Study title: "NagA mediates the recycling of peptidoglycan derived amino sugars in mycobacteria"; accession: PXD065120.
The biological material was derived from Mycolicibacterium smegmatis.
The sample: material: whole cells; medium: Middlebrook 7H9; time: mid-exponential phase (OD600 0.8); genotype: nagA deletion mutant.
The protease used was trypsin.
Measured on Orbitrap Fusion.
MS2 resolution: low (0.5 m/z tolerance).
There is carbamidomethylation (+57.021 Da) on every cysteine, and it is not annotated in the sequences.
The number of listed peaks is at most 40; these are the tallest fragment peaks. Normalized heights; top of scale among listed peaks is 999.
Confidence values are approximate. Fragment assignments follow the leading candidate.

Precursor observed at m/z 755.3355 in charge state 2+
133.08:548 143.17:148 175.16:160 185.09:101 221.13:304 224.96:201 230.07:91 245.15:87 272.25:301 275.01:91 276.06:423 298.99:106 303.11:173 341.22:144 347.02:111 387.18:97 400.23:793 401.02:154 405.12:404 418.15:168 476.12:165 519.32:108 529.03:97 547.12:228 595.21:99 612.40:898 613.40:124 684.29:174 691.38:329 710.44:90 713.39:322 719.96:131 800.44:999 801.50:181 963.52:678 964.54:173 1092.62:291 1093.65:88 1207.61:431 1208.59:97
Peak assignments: b2 (143.17), y1 (175.16), y2 (272.25), a3 (275.01), b3 (303.11), y3 (400.23), b4 (418.15), b5 (547.12), y5 (612.40), y5 M+1 (613.40), y11++ (684.29), y6 (713.39), y12++ (719.96), y7 (800.44), y7 M+1 (801.50), y8 (963.52), y8 M+1 (964.54), y9 (1092.62), y9 M+1 (1093.65), y10 (1207.61), y10 M+1 (1208.59)
Possible sequences:
1. AACDEYSTPDKPR 0.99
Modifications: only the fixed ones | Chemical formula: C62H96N18O24S | Share of listed intensity explained: 65% | Cleavages seen: 11 of 12 | Source protein: Methionine synthase (metH, A0QZX6) | Measured neutral mass: 1508.656 Da